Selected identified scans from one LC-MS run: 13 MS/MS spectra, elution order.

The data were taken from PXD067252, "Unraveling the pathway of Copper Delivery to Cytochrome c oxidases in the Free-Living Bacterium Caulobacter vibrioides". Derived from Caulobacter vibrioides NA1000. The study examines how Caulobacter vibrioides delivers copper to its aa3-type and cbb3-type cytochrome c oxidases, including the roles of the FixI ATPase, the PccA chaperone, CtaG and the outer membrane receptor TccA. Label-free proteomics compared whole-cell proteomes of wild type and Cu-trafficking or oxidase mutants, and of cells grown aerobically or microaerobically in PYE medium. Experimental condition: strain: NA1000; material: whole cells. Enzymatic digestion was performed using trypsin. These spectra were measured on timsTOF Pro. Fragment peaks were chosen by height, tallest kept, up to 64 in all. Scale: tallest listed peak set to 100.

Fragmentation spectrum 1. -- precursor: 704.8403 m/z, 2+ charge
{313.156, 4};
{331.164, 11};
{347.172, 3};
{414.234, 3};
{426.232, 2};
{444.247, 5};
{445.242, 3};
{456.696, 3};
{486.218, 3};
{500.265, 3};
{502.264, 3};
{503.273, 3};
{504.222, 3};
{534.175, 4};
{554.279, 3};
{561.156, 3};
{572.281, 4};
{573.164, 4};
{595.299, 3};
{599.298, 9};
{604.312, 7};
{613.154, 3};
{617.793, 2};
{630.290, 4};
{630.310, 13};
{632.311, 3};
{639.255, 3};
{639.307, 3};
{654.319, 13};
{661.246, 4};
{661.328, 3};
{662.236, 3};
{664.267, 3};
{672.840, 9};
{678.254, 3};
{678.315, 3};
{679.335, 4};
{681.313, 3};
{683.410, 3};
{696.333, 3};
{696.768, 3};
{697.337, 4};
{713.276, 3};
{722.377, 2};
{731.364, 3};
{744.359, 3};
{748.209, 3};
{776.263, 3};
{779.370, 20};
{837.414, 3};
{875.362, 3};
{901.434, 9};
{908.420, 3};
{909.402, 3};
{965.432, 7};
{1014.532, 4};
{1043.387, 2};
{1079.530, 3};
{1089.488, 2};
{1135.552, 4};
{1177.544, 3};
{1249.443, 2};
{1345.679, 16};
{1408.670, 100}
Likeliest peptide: SDKIGETM(ox)ALGDR (0.99)
Chemical formula: C56H97N17O23S
Monoisotopic mass: 1407.6664 Da
Taxon: Caulobacter vibrioides
Peak labels: y3 = 347.172 | y6 = 678.315 | y7 = 779.370 | y8 = 908.420 | y9 = 965.432 | y12^2 = 661.328 | b3 = 331.164 | b4 = 444.247 | b6 = 630.310 | b7 = 731.364 | b12^2 = 617.793 | y10-64 = 1014.532 | y11-17^2 = 595.299 | b3-18 = 313.156 | b4-18 = 426.232 | precursor-64^2 = 672.840 | precursor-17^2 = 696.333 | DKIG internal = 414.234

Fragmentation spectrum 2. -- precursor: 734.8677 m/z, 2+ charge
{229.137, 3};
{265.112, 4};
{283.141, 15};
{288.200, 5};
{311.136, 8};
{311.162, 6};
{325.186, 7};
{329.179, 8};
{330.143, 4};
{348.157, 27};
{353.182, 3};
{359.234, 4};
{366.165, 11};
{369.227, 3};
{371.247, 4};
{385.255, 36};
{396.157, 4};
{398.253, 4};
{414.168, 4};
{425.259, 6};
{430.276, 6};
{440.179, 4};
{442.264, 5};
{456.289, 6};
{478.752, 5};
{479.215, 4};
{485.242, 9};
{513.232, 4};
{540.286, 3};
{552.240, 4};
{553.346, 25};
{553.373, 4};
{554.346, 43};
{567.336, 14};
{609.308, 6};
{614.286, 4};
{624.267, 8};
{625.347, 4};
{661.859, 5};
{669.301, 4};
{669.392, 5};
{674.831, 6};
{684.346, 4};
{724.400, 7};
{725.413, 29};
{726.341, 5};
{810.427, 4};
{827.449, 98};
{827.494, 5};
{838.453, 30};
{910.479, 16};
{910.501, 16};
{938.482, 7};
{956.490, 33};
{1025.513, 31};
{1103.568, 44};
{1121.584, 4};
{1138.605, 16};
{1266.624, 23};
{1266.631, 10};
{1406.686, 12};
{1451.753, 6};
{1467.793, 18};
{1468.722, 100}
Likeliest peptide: TTYFEPYHAALR (0.99)
Chemical formula: C69H97N17O19
Monoisotopic mass: 1467.7147 Da
Taxon: Caulobacter vibrioides
Peak labels: y2 = 288.200 | y3 = 359.234 | y4 = 430.276 | y5 = 567.336 | y7 = 827.449 | y8 = 956.490 | y8^2 = 478.752 | y9 = 1103.568 | y10 = 1266.624 | y11^2 = 684.346 | b3 = 366.165 | b4 = 513.232 | y7-17 = 810.427 | y8-18 = 938.482 | b3-18 = 348.157 | b5-18 = 624.267 | a4 = 485.242 | precursor-17^2 = 726.341 | precursor = 1468.722 | YFE internal = 440.179
Apparently also in the isolation window: AGVTLDANGNPAPLR, charge 2, m/z 733.39; its peaks: b4 = 329.179 | y3 = 385.255 | b5 = 442.264 | y4 = 456.289 | y5 = 553.346 | y8 = 838.453

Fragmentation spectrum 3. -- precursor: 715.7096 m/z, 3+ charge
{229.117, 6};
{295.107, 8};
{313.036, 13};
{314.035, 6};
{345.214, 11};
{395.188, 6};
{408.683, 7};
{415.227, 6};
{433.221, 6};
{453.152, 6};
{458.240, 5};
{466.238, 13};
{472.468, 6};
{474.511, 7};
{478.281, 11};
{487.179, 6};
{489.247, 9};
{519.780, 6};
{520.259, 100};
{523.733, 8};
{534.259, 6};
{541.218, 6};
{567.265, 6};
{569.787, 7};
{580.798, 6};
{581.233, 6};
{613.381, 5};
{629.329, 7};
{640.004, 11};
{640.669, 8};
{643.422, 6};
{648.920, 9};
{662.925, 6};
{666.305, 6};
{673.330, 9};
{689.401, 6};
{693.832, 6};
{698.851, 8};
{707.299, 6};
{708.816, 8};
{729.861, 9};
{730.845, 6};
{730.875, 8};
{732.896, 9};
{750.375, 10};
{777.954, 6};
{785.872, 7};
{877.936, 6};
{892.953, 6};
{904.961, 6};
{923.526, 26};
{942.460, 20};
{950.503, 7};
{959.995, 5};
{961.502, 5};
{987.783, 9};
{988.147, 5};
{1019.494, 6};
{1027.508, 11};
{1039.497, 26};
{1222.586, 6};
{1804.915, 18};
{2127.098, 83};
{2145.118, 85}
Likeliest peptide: QVLHC(cam)EALGVDHVGATLPTK (0.90)
Chemical formula: C93H153N27O29S
Monoisotopic mass: 2144.1048 Da
Taxon: Caulobacter vibrioides
Peak labels: y3 = 345.214 | y9 = 923.526 | y10^2 = 519.780 | y17 = 1804.915 | y18^3 = 640.004 | b4 = 478.281 | b11 = 1222.586 | b13^2 = 729.861 | y18-18^2 = 950.503 | precursor = 2145.118

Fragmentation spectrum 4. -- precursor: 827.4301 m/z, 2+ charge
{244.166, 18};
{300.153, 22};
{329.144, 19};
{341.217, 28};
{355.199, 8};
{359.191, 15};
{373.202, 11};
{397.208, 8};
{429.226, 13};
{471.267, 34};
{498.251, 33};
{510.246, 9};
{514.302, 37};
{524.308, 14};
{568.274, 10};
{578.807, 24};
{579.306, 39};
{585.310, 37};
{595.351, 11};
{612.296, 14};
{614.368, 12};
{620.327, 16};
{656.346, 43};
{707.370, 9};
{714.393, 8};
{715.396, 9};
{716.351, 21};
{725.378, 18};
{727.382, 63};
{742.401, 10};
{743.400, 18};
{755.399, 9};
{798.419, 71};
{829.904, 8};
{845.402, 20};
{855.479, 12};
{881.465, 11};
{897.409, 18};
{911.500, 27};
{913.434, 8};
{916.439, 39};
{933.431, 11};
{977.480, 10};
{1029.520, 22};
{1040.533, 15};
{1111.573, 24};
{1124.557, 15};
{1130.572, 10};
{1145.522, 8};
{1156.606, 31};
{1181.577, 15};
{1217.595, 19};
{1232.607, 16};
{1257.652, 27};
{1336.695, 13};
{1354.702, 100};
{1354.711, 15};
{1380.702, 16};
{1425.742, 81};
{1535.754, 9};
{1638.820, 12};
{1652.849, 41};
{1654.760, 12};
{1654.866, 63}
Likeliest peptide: VEAPTPDGNVM(ox)LAVPK (0.90)
Chemical formula: C72H120N18O24S
Monoisotopic mass: 1652.8444 Da
Taxon: Caulobacter vibrioides
Peak labels: y2 = 244.166 | y11 = 1156.606 | y11^2 = 578.807 | y12 = 1257.652 | y13 = 1354.702 | y14 = 1425.742 | b3 = 300.153 | b4 = 397.208 | b5 = 498.251 | y12-18^2 = 620.327 | y13-18 = 1336.695
Apparently also in the isolation window: VVLTEAELAAANPAQR, charge 2, m/z 826.95; its peaks: y4 = 471.267 | y5 = 585.310 | y6 = 656.346 | y7 = 727.382 | b7 = 742.401 | y8 = 798.419 | b8 = 855.479 | y9 = 911.500

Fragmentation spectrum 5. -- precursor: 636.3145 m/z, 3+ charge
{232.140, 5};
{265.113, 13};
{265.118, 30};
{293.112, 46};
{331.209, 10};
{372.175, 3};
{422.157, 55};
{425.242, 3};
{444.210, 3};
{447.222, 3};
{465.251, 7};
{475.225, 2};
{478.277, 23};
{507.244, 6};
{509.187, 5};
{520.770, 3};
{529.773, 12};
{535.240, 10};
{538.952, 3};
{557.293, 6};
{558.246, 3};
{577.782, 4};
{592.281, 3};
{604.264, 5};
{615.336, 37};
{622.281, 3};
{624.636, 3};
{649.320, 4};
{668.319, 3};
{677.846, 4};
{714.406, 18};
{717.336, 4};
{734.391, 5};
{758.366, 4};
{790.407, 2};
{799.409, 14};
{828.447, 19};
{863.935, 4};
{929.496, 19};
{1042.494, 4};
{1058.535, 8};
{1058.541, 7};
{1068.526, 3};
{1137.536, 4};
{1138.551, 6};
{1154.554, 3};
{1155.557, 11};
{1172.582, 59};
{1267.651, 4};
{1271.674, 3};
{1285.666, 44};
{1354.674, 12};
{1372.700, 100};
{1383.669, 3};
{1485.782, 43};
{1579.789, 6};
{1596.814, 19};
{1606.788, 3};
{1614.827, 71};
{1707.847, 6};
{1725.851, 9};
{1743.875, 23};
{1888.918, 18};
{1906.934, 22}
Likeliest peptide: YEELSLNETNVHFVGR (0.99)
Chemical formula: C84H127N23O28
Monoisotopic mass: 1905.9221 Da
Taxon: Caulobacter vibrioides
Peak labels: y2 = 232.140 | y3 = 331.209 | y4 = 478.277 | y5 = 615.336 | y6 = 714.406 | y7 = 828.447 | y8 = 929.496 | y8^2 = 465.251 | y9 = 1058.535 | y9^2 = 529.773 | y10 = 1172.582 | y11 = 1285.666 | y12 = 1372.700 | y13 = 1485.782 | y14 = 1614.827 | y15 = 1743.875 | b2 = 293.112 | b3 = 422.157 | b4 = 535.240 | y9-18^2 = 520.770 | y10-17 = 1155.557 | y11-18 = 1267.651 | y12-18^2 = 677.846 | y13-18^2 = 734.391 | y14-18 = 1596.814 | y14-17^2 = 799.409 | y15-18 = 1725.851 | b5-18 = 604.264 | a2 = 265.118 | a4 = 507.244 | precursor = 1906.934 | EEL internal = 372.175 | SLNE internal = 444.210

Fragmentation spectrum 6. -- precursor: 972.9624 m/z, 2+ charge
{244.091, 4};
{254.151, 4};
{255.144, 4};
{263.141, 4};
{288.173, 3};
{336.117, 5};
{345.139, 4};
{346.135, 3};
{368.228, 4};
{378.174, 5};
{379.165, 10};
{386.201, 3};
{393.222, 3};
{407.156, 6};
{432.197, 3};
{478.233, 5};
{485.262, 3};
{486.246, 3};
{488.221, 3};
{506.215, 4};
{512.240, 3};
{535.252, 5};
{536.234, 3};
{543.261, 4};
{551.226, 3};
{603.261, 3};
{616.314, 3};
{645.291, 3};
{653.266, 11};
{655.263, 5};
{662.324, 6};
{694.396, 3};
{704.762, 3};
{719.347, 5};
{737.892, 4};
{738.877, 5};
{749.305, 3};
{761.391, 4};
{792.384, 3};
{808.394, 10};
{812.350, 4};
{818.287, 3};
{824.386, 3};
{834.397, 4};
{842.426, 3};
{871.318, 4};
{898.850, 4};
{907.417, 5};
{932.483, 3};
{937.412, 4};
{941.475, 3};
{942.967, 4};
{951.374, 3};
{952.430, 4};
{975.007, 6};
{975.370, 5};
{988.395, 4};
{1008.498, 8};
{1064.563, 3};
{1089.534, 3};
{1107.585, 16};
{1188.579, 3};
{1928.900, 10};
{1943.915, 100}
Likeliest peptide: AGDYVM(ox)GGAVTVDGGVSFAR (0.90)
Chemical formula: C83H129N23O29S
Monoisotopic mass: 1943.9047 Da
Taxon: Caulobacter vibrioides
Peak labels: y3 = 393.222 | y8 = 808.394 | y10 = 1008.498 | y11 = 1107.585 | b3 = 244.091 | b4 = 407.156 | b5 = 506.215 | b6 = 653.266 | b10 = 937.412 | y17-18^2 = 842.426 | b5-18 = 488.221 | b8-18 = 749.305 | a5 = 478.233

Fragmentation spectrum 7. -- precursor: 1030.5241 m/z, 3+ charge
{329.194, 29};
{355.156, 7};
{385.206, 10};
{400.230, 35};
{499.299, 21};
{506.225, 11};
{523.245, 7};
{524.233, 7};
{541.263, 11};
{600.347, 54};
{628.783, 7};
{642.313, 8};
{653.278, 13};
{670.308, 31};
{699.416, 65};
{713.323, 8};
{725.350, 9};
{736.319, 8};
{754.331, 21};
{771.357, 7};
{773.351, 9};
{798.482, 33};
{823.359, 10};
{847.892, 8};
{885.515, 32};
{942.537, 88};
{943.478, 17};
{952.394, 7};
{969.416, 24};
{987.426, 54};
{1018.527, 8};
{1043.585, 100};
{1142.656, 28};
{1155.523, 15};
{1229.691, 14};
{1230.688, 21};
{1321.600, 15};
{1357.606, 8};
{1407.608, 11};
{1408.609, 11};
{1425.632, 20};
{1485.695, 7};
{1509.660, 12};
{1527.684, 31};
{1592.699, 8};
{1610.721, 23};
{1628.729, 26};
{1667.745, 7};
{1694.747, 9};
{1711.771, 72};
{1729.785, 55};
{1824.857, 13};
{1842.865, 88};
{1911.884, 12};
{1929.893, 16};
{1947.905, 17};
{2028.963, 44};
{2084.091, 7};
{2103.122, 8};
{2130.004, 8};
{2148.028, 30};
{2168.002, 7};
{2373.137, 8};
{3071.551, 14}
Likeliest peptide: QPVSEETSEPATTSTTTLSVTGSVVTVAGPR (0.99)
Chemical formula: C129H217N35O52
Monoisotopic mass: 3088.5412 Da
Taxon: Caulobacter vibrioides
Peak labels: y3 = 329.194 | y4 = 400.230 | y5 = 499.299 | y6 = 600.347 | y7 = 699.416 | y8 = 798.482 | y9 = 885.515 | y10 = 942.537 | y11 = 1043.585 | y12 = 1142.656 | y13 = 1229.691 | y22 = 2103.122 | b5 = 541.263 | b6 = 670.308 | b7 = 771.357 | b9 = 987.426 | b11 = 1155.523 | b13 = 1357.606 | b19 = 1947.905 | b21 = 2148.028 | b5-18 = 523.245 | b5-17 = 524.233 | b6-17 = 653.278 | b7-17 = 754.331 | b9-18 = 969.416 | b15-18 = 1527.684 | b16-18 = 1628.729 | b17-18 = 1729.785 | b18-18 = 1842.865 | b19-18 = 1929.893 | b20-18 = 2028.963 | b21-18 = 2130.004 | b24-18 = 2373.137 | a6 = 642.313

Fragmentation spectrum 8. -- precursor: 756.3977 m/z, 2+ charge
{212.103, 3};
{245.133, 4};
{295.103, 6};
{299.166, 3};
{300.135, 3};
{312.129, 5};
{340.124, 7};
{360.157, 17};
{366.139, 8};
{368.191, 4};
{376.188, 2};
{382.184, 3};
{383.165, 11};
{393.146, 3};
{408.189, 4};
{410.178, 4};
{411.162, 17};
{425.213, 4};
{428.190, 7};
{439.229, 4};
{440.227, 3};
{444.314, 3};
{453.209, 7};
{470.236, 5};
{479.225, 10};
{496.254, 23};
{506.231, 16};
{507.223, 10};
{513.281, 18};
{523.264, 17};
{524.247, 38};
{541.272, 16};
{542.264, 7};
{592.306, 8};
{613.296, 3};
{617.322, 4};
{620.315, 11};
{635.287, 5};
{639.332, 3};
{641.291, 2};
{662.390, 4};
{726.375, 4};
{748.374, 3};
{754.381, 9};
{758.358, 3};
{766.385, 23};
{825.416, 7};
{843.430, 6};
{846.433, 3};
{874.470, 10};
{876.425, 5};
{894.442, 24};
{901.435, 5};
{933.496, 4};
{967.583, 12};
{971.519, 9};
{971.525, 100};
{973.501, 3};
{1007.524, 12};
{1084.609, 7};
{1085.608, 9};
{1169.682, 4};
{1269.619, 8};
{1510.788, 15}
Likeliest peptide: GANGGALPPDMSLLAK (0.90)
Chemical formula: C65H110N18O21S
Monoisotopic mass: 1510.7814 Da
Taxon: Caulobacter vibrioides
Peak labels: y4 = 444.314 | y6 = 662.390 | y8 = 874.470 | y9 = 971.525 | y10 = 1084.609 | b6 = 428.190 | b7 = 541.272 | b5-17 = 340.124 | b6-18 = 410.178 | b6-17 = 411.162 | b7-18 = 523.264 | b7-17 = 524.247 | b8-18 = 620.315 | a7 = 513.281 | y10 M+1 = 1085.608

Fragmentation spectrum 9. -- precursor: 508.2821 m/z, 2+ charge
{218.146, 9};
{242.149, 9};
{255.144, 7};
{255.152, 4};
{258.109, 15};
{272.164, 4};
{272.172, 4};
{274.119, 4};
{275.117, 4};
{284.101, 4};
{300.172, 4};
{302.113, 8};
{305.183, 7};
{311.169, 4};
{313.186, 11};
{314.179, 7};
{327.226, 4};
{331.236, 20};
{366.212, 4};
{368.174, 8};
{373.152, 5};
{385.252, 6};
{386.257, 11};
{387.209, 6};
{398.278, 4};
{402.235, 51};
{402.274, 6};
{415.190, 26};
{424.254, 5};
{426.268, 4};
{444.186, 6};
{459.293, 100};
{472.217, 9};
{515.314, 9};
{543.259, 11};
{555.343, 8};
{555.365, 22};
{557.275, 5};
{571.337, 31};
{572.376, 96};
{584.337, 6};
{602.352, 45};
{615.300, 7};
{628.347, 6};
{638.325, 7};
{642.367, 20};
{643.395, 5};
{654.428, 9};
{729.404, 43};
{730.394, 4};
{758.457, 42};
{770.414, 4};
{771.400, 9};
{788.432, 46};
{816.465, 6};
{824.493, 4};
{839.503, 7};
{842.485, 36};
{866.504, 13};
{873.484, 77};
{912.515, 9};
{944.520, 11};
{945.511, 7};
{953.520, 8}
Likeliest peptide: AADWLGALAK (0.99)
Chemical formula: C47H74N12O13
Monoisotopic mass: 1014.5498 Da
Taxon: Caulobacter vibrioides
Peak labels: y2 = 218.146 | y3 = 331.236 | y4 = 402.274 | y5 = 459.293 | y6 = 572.376 | y7 = 758.457 | y8 = 873.484 | y9 = 944.520 | b3 = 258.109 | b4 = 444.186 | b5 = 557.275 | y6-17 = 555.343 | LGA internal = 242.149 | GALA internal = 313.186 | ADW internal = 373.152 | DWLG internal = 472.217
Apparently also in the isolation window: DLWSLPTGK, charge 2, m/z 508.78; its peaks: y3 = 305.183 | y4 = 402.235 | y6 = 602.352 | y7 = 788.432

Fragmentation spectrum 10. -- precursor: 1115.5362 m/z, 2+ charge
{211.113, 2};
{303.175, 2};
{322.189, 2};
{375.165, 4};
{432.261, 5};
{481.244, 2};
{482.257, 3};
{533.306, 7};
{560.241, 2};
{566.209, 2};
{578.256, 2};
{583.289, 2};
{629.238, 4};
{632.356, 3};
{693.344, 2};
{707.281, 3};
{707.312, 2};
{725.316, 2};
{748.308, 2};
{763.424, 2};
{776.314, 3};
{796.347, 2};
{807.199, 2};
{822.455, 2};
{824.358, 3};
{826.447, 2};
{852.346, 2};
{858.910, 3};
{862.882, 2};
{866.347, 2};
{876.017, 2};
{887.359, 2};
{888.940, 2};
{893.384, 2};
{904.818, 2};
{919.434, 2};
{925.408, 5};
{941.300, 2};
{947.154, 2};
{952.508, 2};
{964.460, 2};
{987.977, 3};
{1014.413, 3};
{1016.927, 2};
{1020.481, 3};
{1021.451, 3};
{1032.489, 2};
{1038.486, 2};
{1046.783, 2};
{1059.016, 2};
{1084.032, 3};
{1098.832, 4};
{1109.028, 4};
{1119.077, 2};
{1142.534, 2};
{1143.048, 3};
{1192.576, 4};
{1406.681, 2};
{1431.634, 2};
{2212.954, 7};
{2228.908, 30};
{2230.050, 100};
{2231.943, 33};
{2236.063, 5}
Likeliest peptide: NSFAASM(ox)VTLGEADGMVTGVTR (0.90)
Chemical formula: C92H152N26O34S2
Monoisotopic mass: 2229.0406 Da
Taxon: Caulobacter vibrioides
Peak labels: y4 = 432.261 | y5 = 533.306 | y7 = 763.424 | y12 = 1192.576 | y14 = 1406.681 | b6 = 578.256 | b8 = 824.358 | b9 = 925.408 | b10 = 1038.486 | b6-18 = 560.241 | b7-18 = 707.281 | b10-18 = 1020.481 | b10-17 = 1021.451 | precursor = 2230.050

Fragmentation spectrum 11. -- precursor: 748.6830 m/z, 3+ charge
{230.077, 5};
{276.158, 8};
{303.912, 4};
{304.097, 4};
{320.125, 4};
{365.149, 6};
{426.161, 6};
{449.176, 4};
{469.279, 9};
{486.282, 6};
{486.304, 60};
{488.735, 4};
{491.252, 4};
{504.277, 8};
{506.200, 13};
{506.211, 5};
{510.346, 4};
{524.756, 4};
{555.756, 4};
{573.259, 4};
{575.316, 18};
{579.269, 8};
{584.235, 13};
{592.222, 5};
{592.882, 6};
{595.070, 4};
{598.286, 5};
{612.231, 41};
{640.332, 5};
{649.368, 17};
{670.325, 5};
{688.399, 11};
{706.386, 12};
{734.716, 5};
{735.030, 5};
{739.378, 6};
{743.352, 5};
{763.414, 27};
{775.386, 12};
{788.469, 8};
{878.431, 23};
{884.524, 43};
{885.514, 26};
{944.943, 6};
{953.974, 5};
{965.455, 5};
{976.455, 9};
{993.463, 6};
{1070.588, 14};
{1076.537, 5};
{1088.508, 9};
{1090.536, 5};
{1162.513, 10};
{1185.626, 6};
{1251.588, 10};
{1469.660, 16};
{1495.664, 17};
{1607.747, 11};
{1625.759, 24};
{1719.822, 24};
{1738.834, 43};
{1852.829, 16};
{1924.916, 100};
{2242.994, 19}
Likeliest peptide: DGFWIRPSEYDDGGYPITR (0.99)
Chemical formula: C102H142N26O32
Monoisotopic mass: 2243.0283 Da
Taxon: Caulobacter vibrioides
Peak labels: y4 = 486.304 | y5 = 649.368 | y6 = 706.386 | y7 = 763.414 | y8 = 878.431 | y9 = 993.463 | y13 = 1469.660 | y14 = 1625.759 | y15 = 1738.834 | y16 = 1924.916 | b3 = 320.125 | b4 = 506.200 | b6 = 775.386 | b9 = 1088.508 | b10 = 1251.588 | y4-17 = 469.279 | y14-18 = 1607.747 | y16-18^2 = 953.974 | DGG internal = 230.077 | PSEYD internal = 592.222
Apparently also in the isolation window: YFDGEPVIAEISR, charge 2, m/z 748.37; its peaks: y4 = 504.277 | y5 = 575.316 | b5 = 612.231 | y6 = 688.399 | y8 = 884.524 | y10 = 1070.588

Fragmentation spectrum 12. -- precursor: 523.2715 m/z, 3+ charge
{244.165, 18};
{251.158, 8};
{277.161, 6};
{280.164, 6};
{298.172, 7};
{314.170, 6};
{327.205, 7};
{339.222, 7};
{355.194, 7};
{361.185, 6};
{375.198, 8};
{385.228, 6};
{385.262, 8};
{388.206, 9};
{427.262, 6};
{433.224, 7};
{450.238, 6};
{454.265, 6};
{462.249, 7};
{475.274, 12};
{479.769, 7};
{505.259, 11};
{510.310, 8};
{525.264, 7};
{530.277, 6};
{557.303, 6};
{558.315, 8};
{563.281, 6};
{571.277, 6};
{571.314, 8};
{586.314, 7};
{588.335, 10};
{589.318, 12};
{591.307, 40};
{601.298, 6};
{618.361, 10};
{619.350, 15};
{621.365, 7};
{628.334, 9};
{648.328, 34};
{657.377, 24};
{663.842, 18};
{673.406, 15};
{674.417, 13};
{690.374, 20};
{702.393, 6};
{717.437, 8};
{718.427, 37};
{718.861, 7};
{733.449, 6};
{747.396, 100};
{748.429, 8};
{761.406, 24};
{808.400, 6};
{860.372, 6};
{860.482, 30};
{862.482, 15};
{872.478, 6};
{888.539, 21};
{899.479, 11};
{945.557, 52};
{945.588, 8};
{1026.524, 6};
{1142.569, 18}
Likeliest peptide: IEALDQHLWTWR (0.90)
Chemical formula: C73H106N20O19
Monoisotopic mass: 1566.7943 Da
Taxon: Caulobacter vibrioides
Peak labels: y3 = 462.249 | y4 = 648.328 | y5 = 761.406 | y7 = 1026.524 | y8^2 = 571.277 | b3 = 314.170 | y7-17^2 = 505.259 | y11-18^2 = 718.861

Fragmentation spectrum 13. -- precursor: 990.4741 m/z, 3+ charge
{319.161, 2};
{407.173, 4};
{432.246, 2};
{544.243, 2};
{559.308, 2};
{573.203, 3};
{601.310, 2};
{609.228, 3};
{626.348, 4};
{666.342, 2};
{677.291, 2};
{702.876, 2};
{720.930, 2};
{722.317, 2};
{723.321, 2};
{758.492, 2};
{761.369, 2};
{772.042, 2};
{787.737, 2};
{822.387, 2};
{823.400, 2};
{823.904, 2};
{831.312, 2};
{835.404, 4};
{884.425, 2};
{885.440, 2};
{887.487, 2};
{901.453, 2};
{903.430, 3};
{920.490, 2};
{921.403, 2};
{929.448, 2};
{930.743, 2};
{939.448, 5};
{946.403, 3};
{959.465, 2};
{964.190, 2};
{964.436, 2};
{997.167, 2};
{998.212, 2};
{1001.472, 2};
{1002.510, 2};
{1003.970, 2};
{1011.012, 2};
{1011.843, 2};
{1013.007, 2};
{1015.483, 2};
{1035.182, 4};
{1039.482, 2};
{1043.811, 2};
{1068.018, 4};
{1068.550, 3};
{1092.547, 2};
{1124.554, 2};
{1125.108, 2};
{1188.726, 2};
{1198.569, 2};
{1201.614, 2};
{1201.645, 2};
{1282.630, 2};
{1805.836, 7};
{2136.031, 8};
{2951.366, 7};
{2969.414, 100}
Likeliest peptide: WGYSDILGTVAYGDNQDEVFLGHSVAR (0.90)
Chemical formula: C133H193N35O43
Monoisotopic mass: 2968.3992 Da
Taxon: Caulobacter vibrioides
Peak labels: y6 = 626.348 | y15^2 = 822.387 | y17^2 = 939.448 | y19^2 = 1039.482 | y20^2 = 1068.018 | y21^2 = 1124.554 | b3 = 407.173 | b5 = 609.228 | b6 = 722.317 | b7 = 835.404 | b10 = 1092.547 | precursor = 2969.414